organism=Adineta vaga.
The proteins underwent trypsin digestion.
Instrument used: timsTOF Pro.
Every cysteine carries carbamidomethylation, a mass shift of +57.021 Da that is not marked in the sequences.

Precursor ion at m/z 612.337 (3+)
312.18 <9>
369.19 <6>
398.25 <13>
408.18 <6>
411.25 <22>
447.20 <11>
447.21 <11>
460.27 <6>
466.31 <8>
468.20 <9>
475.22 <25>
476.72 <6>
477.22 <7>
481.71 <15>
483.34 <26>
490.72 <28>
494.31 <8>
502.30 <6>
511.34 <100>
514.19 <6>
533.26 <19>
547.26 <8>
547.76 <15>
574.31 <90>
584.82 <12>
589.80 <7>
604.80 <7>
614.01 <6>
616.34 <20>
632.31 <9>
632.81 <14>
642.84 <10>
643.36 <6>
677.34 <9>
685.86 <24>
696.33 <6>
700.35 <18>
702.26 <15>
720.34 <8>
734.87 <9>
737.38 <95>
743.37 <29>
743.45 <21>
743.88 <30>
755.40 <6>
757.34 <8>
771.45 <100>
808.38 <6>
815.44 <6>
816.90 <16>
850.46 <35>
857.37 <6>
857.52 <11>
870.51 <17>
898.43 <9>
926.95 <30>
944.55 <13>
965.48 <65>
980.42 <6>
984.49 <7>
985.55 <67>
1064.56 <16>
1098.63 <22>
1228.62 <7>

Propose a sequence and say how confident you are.
RLQLPYVDLYYVHR [very strong]

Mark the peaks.
312.18 = y2 | 411.25 = y3 | 574.31 = y4 | 737.38 = y5 | 369.19 = y5++ | 850.46 = y6 | 965.48 = y7 | 1064.56 = y8 | 398.25 = b3 | 511.34 = b4 | 771.45 = b6 | 870.51 = b7 | 985.55 = b8 | 1098.63 = b9 | 720.34 = y5-NH3 | 494.31 = b4-NH3 | 483.34 = a4 | 743.45 = a6 | 475.22 = internal PYVD

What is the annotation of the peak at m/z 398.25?
The peak at m/z 398.25 comes from b3, that is, the first 3 residues (RLQ), charge 1+.